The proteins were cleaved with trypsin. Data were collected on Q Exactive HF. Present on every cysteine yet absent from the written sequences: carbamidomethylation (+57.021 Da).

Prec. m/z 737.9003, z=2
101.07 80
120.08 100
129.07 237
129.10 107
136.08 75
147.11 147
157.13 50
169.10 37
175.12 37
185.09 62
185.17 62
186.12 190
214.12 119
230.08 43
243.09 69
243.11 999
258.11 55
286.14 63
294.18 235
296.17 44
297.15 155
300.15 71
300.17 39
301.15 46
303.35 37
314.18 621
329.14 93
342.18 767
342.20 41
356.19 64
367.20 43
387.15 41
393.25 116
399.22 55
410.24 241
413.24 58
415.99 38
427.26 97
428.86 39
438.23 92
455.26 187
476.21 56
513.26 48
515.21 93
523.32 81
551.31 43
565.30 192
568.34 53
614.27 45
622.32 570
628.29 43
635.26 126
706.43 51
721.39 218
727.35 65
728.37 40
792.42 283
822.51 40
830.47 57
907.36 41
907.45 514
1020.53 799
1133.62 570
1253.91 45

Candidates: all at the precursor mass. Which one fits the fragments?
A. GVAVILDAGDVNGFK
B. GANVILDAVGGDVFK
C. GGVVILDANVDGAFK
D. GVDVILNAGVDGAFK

Candidate B: GANVILDAVGGDVFK.

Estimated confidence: 99%
Matched peaks:
y1 147.11
y2 294.18
y3 393.25
y5 565.30
y6 622.32
y7 721.39
y8 792.42
y9 907.45
y10 1020.53
y11 1133.62
b2 129.07
b3 243.11
b4 342.18
b5 455.26
b6 568.34
y1-H2O 129.10
b5-NH3 438.23
b6-NH3 551.31
a2 101.07
a4 314.18
a5 427.26
internal-NV-CO 186.12
internal-NV 214.12
internal-GGD 230.08
internal-DAV 286.14
internal-LDA 300.15
internal-VGGD 329.14
internal-ILD 342.20
internal-LDAV 399.22
internal-ILDA 413.24
imm(F) 120.08